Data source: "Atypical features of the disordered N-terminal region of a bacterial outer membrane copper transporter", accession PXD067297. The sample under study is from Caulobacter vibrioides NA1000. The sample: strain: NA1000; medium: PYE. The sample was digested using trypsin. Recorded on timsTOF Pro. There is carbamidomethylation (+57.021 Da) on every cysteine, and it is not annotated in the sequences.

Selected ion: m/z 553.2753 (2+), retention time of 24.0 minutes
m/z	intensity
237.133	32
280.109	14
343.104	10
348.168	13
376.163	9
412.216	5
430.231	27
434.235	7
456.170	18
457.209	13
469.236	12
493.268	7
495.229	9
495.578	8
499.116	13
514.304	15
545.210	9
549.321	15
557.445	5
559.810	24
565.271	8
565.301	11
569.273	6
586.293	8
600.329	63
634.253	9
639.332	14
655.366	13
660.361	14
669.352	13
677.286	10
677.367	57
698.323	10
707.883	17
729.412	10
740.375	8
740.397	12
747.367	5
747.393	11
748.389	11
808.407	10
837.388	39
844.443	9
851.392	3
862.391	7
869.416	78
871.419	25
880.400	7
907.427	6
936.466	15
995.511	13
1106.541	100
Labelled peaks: b2 = 237.13, b3-H2O = 348.17, y3-NH3 = 376.16, b8-H2O 2+ = 457.21, y5 = 639.33, y6 = 740.38, y7-H2O = 851.39, y7 = 869.42
Top candidate: HVETFVSMR (confidence 0.90)
Modifications: none | Chemical formula: C48H76N14O14S | Calculated mass: 1104.5386 Da | Precursor mass error: -2.3 ppm | Matched intensity: 19% | Bond coverage: 3 of 8 | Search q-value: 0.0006 | Source protein: PurR-family transcriptional regulator (CCNA_00609, A0A0H3C549) | Residues: 115-123 | Species: Caulobacter vibrioides | Order taken from the database: H1-V2, F5-R9